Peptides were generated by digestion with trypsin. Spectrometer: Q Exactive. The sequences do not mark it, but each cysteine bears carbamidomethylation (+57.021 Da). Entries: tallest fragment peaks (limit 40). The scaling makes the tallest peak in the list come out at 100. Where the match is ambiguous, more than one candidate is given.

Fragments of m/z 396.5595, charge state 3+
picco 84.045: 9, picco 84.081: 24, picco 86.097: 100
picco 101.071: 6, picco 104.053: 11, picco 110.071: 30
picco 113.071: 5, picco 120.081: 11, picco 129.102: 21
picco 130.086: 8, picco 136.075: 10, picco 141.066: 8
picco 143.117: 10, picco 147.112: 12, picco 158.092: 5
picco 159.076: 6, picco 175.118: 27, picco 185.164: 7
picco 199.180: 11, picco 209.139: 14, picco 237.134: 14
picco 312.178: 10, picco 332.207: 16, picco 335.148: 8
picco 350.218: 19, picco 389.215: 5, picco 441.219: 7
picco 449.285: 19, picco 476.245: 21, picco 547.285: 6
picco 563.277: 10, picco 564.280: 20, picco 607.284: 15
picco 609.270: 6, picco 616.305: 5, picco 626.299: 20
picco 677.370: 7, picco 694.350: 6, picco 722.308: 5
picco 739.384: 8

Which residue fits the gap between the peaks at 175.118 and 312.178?
Difference 137.060, in line with histidine (H) (residue mass 137.059).

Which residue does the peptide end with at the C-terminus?
Arginine, symbol R.

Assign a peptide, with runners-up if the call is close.
- HVLVIGQEHR 99%

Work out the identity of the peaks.
84.05,immonium E-H2O
86.10,immonium L/I
101.07,immonium Q
110.07,immonium H
158.09,y1-NH3
175.12,y1
209.14,a2
237.13,b2
312.18,y2
332.21,b3-H2O
350.22,b3
441.22,y3
449.29,b4
609.27,y5-NH3
626.30,y5
739.38,y6

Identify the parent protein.
Haloacid dehalogenase-like hydrolase domain-containing 5 (MEDL_65606, A0A8S3VKH6), residues 124 to 133.